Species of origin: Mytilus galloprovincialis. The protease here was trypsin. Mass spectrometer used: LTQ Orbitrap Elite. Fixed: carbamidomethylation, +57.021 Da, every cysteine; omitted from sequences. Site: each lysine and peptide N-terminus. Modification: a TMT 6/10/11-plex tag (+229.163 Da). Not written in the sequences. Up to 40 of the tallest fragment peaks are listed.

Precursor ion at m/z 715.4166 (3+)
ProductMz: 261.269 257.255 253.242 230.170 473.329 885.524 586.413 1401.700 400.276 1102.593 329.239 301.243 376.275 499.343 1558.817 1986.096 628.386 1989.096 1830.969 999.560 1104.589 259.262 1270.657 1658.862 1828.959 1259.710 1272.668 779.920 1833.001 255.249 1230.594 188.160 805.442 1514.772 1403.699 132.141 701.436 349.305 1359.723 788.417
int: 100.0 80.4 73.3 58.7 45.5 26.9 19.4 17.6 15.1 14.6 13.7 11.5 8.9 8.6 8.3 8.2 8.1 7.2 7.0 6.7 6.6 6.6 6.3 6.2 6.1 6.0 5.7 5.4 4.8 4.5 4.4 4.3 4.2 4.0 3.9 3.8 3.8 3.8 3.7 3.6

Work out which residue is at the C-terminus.
That is lysine (K).

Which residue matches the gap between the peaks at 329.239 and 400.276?
They sit 71.037 apart, and that matches alanine (A) (residue mass 71.037).

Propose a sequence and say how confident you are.
VAVECKNPSDLPK [high]

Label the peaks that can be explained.
230.170 tag ion
301.243 a1
329.239 b1
376.275 y1
400.276 b2
473.329 y2
499.343 b3
586.413 y3
628.386 b4
701.436 y4
779.920 b10++
788.417 b5
885.524 y6
999.560 y7
1259.710 b7
1558.817 b10

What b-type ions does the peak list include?
b1, b2, b3, b4, b5, b7 and b10.

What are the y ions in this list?
y1, y2, y3, y4, y6 and y7.

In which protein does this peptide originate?
Elongation factor 2 (MGAL_10B026869, A0A8B6EYD8), residues 491 to 503.

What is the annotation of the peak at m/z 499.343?
The ion at m/z 499.343 is b3, corresponding to the first 3 residues (VAV), charge 1+.